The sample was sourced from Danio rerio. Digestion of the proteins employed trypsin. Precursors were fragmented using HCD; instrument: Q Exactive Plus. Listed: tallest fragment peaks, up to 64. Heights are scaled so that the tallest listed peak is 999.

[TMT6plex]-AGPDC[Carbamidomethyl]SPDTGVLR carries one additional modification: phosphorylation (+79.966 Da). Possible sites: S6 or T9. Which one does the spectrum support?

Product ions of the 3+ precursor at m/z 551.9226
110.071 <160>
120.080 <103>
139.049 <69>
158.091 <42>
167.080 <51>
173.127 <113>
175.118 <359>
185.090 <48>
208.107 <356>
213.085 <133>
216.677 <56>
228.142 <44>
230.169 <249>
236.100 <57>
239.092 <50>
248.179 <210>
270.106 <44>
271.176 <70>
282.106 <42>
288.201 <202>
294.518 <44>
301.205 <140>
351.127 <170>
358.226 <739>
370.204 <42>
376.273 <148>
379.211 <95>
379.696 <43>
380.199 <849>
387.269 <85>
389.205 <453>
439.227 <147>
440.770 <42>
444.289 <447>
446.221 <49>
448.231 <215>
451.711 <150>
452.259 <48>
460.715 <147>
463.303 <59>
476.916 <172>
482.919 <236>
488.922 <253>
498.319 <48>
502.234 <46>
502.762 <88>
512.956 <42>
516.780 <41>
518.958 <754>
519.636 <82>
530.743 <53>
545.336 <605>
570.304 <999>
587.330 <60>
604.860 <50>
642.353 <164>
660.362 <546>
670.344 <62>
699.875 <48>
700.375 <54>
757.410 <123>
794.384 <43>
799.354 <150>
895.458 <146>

S6 accounts for y5 at 545.336, y6 at 660.362 and y7 at 757.410, which T9 cannot do. The peptide is [TMT6plex]-AGPDC[Carbamidomethyl]S[Phospho]PDTGVLR; the site is S6.

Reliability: 99%
Labelled peaks: 158.091 y1-NH3; 175.118 y1; 185.090 internal-PD-CO; 213.085 internal-PD; 230.169 cleaved tag; 270.106 internal-GPD; 271.176 y2-NH3; 288.201 y2; 301.205 b1; 358.226 b2; 370.204 y7-H2O(2+); 379.211 y7(2+); 387.269 y3; 444.289 y4; 545.336 y5; 570.304 b4; 642.353 y6-H2O; 660.362 y6; 757.410 y7; 799.354 b6-H3PO4